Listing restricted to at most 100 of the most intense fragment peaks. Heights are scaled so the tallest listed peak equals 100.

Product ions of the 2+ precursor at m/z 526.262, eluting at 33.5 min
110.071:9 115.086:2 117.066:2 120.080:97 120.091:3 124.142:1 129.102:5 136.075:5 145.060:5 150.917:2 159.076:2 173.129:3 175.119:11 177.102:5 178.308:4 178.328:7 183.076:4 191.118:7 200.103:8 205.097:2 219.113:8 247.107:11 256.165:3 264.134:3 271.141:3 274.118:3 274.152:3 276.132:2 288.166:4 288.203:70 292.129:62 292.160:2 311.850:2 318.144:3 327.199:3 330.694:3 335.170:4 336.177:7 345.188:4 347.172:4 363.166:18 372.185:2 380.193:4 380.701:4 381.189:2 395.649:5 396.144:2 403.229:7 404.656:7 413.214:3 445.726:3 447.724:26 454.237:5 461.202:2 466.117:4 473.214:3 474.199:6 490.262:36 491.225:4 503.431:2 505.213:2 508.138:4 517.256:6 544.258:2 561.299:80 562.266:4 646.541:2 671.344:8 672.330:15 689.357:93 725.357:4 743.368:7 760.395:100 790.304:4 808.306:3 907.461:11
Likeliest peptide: SGFAQASDIR
Conf.: high, 99%
Other candidates: none close
Modifications: none; Formula: C44H70N14O16; Cleavages seen: 8 of 9
Matched peaks: a2 = 117.066, imm(F) = 120.080, b2 = 145.060, internal AS = 159.076, y1 = 175.119, internal GF-CO = 177.102, internal FA-CO = 191.118, internal AQ = 200.103, internal GF = 205.097, internal FA = 219.113, a3 = 264.134, internal AQA = 271.141, b3-H2O = 274.118, internal GFA = 276.132, y2 = 288.203, b3 = 292.129, a4 = 335.170, y6-H2O++ = 336.177, internal FAQ = 347.172, b4 = 363.166, y7-NH3++ = 372.185, y7++ = 380.701, y3 = 403.229, y8-NH3++ = 445.726, y8++ = 454.237, b5-H2O = 473.214, b5-NH3 = 474.199, y4 = 490.262, b5 = 491.225, p-H2O++ = 517.256, y5 = 561.299, b6 = 562.266, y6-H2O = 671.344, y6-NH3 = 672.330, y6 = 689.357, y7-NH3 = 743.368, y7 = 760.395, y8 = 907.461

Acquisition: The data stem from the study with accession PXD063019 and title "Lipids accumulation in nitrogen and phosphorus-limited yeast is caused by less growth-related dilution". The study covers Yarrowia lipolytica and Rhodotorula toruloides. Recorded for this sample: strain: IFO0880; material: cells; method: label-free data-dependent acquisition, Orbitrap Fusion Lumos. Protease for the digest: trypsin. Ions fragmented via HCD.